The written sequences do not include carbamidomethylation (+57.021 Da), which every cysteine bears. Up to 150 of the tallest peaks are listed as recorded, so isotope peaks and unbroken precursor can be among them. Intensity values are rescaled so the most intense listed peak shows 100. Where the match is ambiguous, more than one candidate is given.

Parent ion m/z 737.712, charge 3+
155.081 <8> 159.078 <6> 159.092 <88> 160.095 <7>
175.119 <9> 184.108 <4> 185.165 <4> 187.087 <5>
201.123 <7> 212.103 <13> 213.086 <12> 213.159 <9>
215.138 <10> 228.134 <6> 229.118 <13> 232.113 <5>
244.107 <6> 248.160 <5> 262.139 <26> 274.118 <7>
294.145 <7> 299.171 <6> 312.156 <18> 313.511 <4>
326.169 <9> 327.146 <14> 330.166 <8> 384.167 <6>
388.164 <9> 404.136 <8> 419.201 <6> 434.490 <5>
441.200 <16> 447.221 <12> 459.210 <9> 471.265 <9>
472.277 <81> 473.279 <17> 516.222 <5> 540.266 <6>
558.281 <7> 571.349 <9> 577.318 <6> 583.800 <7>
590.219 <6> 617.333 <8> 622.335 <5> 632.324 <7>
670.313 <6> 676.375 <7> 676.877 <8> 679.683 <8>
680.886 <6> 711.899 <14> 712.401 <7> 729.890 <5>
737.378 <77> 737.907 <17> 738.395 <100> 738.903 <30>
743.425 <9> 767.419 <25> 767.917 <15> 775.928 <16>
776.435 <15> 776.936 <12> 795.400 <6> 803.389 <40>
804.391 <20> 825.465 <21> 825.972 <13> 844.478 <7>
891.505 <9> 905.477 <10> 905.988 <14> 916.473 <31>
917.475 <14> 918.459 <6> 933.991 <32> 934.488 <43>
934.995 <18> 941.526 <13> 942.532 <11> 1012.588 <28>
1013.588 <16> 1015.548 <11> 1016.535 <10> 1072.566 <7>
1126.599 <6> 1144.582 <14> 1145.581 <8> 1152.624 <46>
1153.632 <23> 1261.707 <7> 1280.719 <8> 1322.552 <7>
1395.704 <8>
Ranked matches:
* ASWGCVQAAKPNPTTAVPIDK (confidence 99%)
Mods: only the fixed ones; Formula: C97H155N27O30S; Matched intensity: 50%; Backbone bonds with an ion: 15 of 20; Taxon: Aquifex aeolicus; Residues the ladder does not order: A1-S2, P11-N12, T15-A16, P18-I19, D20-K21
Peak labels:
b2 159.08
Imm-W 159.09
Imm-W 13C 160.10
internal PN-CO 184.11
internal ID-CO 201.12
internal PN 212.10
internal VQ 228.13
internal ID 229.12
internal WG 244.11
y2 262.14
internal SW 274.12
internal VQA 299.17
internal PID 326.17
b3-H2O 327.15
b4-H2O 384.17
internal CVQ 388.16
internal WGC 404.14
y9^2+ 471.27
y4 472.28
y4 13C 473.28
y5 571.35
y13^2+ 676.38
y13^2+ 13C 676.88
y14^2+ 711.90
y14^2+ 13C 712.40
y7 743.43
y15-NH3^2+ 767.42
y15-NH3^2+ 13C 767.92
y15^2+ 775.93
y15^2+ 13C 776.44
y15^2+ 13C2 776.94
y16^2+ 825.47
y16^2+ 13C 825.97
y8 844.48
y17^2+ 905.48
y18^2+ 933.99
y18^2+ 13C 934.49
y18^2+ 13C2 935.00
y9 941.53
y9 13C 942.53
y11 1152.62
y11 13C 1153.63
y12 1280.72

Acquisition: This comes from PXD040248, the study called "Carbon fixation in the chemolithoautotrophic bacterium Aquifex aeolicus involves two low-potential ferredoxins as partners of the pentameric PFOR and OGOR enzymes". Sample from Aquifex aeolicus. Conditions of this sample: strain: VF5; material: cells; medium: SME mineral medium with thiosulfate under H2/CO2; time: late exponential phase; extract: total protein extract (5% SDS), S-Trap digestion. enzyme=trypsin. Acquisition: HCD on Q Exactive.